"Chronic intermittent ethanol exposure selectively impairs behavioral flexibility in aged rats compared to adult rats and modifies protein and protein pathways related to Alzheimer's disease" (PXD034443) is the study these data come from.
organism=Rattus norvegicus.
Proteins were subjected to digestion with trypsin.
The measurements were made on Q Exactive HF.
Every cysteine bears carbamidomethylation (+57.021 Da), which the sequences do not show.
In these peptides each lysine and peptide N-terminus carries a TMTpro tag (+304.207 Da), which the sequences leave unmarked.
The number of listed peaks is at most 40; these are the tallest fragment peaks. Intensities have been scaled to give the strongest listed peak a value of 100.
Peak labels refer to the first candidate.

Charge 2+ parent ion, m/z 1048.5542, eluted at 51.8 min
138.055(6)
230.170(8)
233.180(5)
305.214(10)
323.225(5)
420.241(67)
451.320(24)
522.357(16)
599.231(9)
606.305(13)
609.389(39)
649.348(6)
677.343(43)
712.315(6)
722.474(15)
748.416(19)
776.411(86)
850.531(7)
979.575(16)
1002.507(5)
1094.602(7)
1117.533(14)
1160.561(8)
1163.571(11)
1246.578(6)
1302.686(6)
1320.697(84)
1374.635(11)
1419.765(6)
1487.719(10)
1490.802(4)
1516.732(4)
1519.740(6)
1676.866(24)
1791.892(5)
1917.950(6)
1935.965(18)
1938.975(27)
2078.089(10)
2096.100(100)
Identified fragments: 451.320 y1 +K, 522.357 y2 +A, 609.389 y3 +S, 722.474 y4 +I, 850.531 y5 +Q, 979.575 y6 +E, 1094.602 y7 +D, 1320.697 y9 +PE, 1419.765 y10 +V, 1490.802 y11 +A, 1676.866 y13 +GE, 420.241 b1 +N(deam), 606.305 b3 +GE, 677.343 b4 +A, 776.411 b5 +V, 1002.507 b7 +PE, 1117.533 b8 +D, 1246.578 b9 +E, 1374.635 b10 +Q, 1487.719 b11 +I, 1302.686 y9-H2O, 649.348 a4, 748.416 a5, 2096.100 precursor, 599.231 PEDEQ internal, 712.315 PEDEQI internal, 305.214 cleaved tag
Candidate: N(deam)GEAVPEDEQISAK
Confidence: 0.99
Modified residues: deamidation on N1
Formula: C77[13C]14H148N18[15N]4O33
Precursor error: +0.4 ppm
Explained intensity: 84%
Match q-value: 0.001
Protein: Kinesin heavy chain isoform 5C (Kif5c, P56536)
Position in protein: 372-385
Species: Rattus norvegicus
Neutral mass: 2095.094 Da
Residues the ladder does not order: G2-E3, P6-E7